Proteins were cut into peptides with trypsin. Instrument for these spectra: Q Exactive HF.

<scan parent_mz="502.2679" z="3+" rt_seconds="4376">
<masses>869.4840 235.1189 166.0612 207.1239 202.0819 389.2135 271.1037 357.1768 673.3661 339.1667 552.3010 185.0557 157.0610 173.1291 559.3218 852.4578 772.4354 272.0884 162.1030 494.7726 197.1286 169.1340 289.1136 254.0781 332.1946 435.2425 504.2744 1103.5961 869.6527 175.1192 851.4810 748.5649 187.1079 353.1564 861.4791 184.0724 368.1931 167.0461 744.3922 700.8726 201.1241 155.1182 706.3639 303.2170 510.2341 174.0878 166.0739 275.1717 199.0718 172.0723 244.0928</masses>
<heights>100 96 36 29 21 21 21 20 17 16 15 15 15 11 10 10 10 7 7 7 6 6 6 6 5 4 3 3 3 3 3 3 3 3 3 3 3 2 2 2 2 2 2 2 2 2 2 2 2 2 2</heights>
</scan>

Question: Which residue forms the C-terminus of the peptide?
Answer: The residue is lysine (K).

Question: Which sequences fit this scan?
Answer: SNSIPHPINGVGGGAK
Assignment confidence: confident, 99%

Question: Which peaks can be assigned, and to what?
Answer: 869.4840 y10 | 235.1189 internal-PH | 207.1239 internal-PH-CO | 202.0819 b2 | 389.2135 y5 | 271.1037 b3-H2O | 552.3010 y12++ | 185.0557 b2-NH3 | 852.4578 y10-NH3 | 772.4354 y9 | 272.0884 b3-NH3 | 289.1136 b3 | 332.1946 y4 | 435.2425 y10++ | 1103.5961 y12 | 184.0724 b2-H2O | 700.8726 y15-NH3++ | 201.1241 y2-NH3 | 174.0878 a2 | 275.1717 y3 | 172.0723 internal-NG

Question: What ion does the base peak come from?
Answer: It is y10 at m/z 869.4840: the last 10 residues (PINGVGGGAK), charge 1+.